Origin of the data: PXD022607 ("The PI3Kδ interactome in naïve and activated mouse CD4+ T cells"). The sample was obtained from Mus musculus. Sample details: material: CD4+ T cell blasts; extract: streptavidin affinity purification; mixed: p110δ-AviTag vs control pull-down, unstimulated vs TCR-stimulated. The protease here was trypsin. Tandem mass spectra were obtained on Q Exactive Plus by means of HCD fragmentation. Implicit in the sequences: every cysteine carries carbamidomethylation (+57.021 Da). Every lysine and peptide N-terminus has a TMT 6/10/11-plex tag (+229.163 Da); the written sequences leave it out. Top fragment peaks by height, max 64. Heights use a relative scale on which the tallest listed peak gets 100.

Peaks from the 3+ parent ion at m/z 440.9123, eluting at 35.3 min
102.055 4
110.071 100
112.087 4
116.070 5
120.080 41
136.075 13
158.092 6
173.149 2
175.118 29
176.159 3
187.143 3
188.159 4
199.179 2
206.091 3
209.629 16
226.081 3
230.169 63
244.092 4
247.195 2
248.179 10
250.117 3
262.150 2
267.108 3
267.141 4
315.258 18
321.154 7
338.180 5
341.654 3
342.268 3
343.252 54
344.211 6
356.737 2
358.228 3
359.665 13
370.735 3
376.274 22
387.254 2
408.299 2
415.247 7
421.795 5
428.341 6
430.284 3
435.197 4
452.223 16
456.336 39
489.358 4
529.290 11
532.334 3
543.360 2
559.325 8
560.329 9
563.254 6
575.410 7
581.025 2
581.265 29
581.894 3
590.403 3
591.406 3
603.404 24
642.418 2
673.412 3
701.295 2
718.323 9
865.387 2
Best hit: IIFHENYR (near certain)
Formula: C59[13C]4H94N15[15N]O15; Monoisotopic mass: 1319.7189 Da; Bond coverage: 7 of 7; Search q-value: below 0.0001; From protein: 3'-5' exoribonuclease HELZ2 (Helz2, E9QAM5)
Fragment ions: 110.071 imm(H) | 230.169 cleaved tag | 343.252 b1 | 120.080 imm(F) | 456.336 b2 | 175.118 y1 | 581.265 y4 | 603.404 b3 | 315.258 a1 | 452.223 y3 | 359.665 y5^2+ | 136.075 imm(Y) | 718.323 y5 | 321.154 y2-NH3 | 575.410 a3 | 428.341 a2 | 158.092 y1-NH3 | 563.254 y4-H2O | 338.180 y2 | 102.055 imm(E) | 435.197 y3-NH3 | 112.087 imm(R-NH3) | 244.092 EN internal | 370.735 b4^2+ | 267.108 HE internal | 226.081 EN-H2O internal | 865.387 y6 | 701.295 y5-NH3